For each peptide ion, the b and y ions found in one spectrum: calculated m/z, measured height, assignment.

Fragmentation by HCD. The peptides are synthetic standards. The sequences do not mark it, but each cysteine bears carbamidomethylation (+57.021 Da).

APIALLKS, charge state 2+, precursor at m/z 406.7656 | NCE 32
371.247/100.00 (y7^2+)
169.097/75.00 (b2)
644.434/50.00 (y6)
347.229/47.00 (y3)
282.181/40.99 (b3)
460.313/27.00 (y4)
353.218/10.00 (b4)
741.487/6.00 (y7)

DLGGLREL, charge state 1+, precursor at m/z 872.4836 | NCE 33
757.457/100.00 (y7)
343.161/23.00 (b4)
644.373/15.00 (y6)
612.346/14.00 (b6)
741.389/7.00 (b7)
456.245/6.00 (b5)
229.118/4.00 (b2)
417.246/4.00 (y3)
286.140/3.00 (b3)
530.330/2.00 (y4)
587.351/2.00 (y5)

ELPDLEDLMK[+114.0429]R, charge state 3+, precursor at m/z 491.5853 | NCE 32
548.297/100.00 (y3)
615.811/91.99 (y9^2+)
776.408/74.02 (y5)
417.257/60.01 (y2)
905.451/54.98 (y6)
1018.535/45.00 (y7)
1133.562/45.00 (y8)
661.381/42.99 (y4)
243.134/27.00 (b2)
455.214/27.00 (b4)
175.119/24.00 (y1)
274.652/8.00 (y3^2+)
331.194/8.00 (y4^2+)
509.771/6.00 (y7^2+)
567.285/6.00 (y8^2+)
568.298/4.00 (b5)
388.708/2.00 (y5^2+)
453.229/2.00 (y6^2+)

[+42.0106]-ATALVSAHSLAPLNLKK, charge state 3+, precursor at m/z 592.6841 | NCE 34
286.140/100.00 (b3)
689.414/85.99 (y13^2+)
745.956/77.98 (y14^2+)
639.880/62.01 (y12^2+)
712.472/58.98 (y6)
215.103/54.98 (b2)
983.625/43.99 (y9)
399.224/38.99 (b4)
781.475/38.99 (y15^2+)
560.846/36.01 (y10^2+)
783.509/32.01 (y7)
147.113/24.00 (y1)
275.208/23.00 (y2)
896.593/23.00 (y8)
356.739/16.00 (y6^2+)
831.999/16.00 (y16^2+)
596.364/15.00 (y11^2+)
1120.684/11.00 (y10)
502.335/10.00 (y4)
388.292/8.00 (y3)
498.292/6.00 (b5)
615.419/4.00 (y5)
1278.753/4.00 (y12)
1191.721/3.00 (y11)
751.422/2.00 (b15^2+)

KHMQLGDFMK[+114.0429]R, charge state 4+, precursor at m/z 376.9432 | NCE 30
417.257/100.00 (y2)
810.393/87.01 (y5)
405.700/75.00 (y5^2+)
175.119/58.98 (y1)
638.344/50.00 (b5)
548.297/49.00 (y3)
319.676/39.99 (b5^2+)
199.104/30.00 (b3^2+)
397.202/28.00 (b3)
266.161/25.00 (b2)
695.366/21.00 (y4)
348.187/14.00 (y4^2+)
525.260/14.00 (b4)
479.234/13.00 (b8^2+)

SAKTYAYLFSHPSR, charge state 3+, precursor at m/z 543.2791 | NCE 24
671.333/100.00 (y11^2+)
359.204/73.00 (y3)
583.295/66.02 (y5)
730.363/60.99 (y6)
620.809/47.00 (y10^2+)
785.383/39.99 (b7)
735.380/37.99 (y12^2+)
496.263/35.01 (y4)
898.467/28.00 (b8)
622.320/25.00 (b6)
365.685/23.00 (y6^2+)
539.277/23.00 (y9^2+)
292.151/18.01 (y5^2+)
422.227/16.00 (y7^2+)
635.317/16.00 (b11^2+)
388.219/15.00 (b4)
843.447/15.00 (y7)
287.171/12.00 (b3)
503.759/12.00 (y8^2+)
248.635/11.00 (y4^2+)
449.737/10.00 (b8^2+)
159.076/9.00 (b2)
1006.510/7.00 (y8)
1132.567/6.00 (b10)
523.271/5.00 (b9^2+)
393.195/4.00 (b7^2+)
566.787/4.00 (b10^2+)
1077.548/4.00 (y9)
175.119/3.00 (y1)
551.282/3.00 (b5)
727.359/3.00 (b13^2+)

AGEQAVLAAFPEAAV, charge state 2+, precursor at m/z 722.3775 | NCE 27
486.256/100.00 (y5)
633.324/60.01 (y6)
958.499/60.01 (b10)
811.431/54.00 (b9)
556.273/41.99 (b6)
740.394/33.01 (b8)
669.357/30.00 (b7)
189.123/29.00 (y2)
457.204/22.00 (b5)
386.167/13.00 (b4)
888.483/12.00 (y9)
118.086/10.00 (y1)
258.108/9.00 (b3)
1184.595/9.00 (b12)
775.398/8.00 (y8)
260.160/7.00 (y3)
704.361/6.00 (y7)
1255.632/4.00 (b13)
129.066/2.00 (b2)
987.551/2.00 (y10)
1326.669/2.00 (b14)